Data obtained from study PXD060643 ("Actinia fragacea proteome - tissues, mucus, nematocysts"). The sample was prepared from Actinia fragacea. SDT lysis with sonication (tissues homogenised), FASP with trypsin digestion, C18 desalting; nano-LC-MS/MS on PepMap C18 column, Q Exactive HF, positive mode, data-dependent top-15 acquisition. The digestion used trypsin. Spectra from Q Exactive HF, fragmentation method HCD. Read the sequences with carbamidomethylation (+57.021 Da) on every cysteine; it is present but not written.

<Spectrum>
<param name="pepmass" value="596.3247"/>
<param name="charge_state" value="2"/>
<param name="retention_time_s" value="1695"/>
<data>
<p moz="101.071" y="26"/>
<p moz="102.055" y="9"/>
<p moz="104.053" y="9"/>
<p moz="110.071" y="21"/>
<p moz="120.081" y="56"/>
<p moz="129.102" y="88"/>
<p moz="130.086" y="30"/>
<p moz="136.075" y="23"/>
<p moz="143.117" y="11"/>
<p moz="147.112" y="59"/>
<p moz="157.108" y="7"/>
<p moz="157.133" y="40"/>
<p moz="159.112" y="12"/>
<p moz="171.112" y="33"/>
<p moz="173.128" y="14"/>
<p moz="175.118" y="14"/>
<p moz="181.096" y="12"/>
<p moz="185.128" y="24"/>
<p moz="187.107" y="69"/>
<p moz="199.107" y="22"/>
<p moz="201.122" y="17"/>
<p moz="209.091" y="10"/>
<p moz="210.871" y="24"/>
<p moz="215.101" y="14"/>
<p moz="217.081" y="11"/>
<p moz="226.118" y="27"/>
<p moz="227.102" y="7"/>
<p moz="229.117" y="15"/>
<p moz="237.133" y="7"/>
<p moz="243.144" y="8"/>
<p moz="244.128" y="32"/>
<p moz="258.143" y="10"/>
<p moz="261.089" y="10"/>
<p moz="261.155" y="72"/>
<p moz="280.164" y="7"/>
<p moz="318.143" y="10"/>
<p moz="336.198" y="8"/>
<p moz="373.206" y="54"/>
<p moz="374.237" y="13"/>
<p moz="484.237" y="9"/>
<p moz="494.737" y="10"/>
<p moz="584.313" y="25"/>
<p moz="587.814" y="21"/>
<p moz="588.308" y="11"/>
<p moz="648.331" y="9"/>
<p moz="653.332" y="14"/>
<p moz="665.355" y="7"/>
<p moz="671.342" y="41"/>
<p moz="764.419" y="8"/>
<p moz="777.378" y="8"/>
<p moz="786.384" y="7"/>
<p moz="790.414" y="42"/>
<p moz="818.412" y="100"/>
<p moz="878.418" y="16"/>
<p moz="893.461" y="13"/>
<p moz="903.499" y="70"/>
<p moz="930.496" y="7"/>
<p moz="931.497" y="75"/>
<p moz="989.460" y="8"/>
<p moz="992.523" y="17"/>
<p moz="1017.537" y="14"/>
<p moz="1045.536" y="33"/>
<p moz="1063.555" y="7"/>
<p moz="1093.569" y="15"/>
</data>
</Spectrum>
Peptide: RQGLESFINK
Posterior probability: 98%
Modifications: none
Calculated mass: 1190.6408 Da
Precursor mass error: -5.0 ppm
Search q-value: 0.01
Protein match: Sorting nexin-3 (LOC116286972, A0A6P8GYY9)
Residues the ladder does not order: R1-E5
Ion assignments: 818.412 -> b7; 129.102 -> y1-H2O; 931.497 -> b8; 261.155 -> y2; 903.499 -> a8; 147.112 -> y1; 120.081 -> imm(F); 790.414 -> a7; 671.342 -> b6; 1045.536 -> b9; 244.128 -> y2-NH3; 130.086 -> y1-NH3; 101.071 -> imm(Q); 584.313 -> b5; 587.814 -> precursor-NH3^2+; 653.332 -> b6-H2O; 1017.537 -> y9-H2O; 374.237 -> y3; 102.055 -> imm(E); 243.144 -> y2-H2O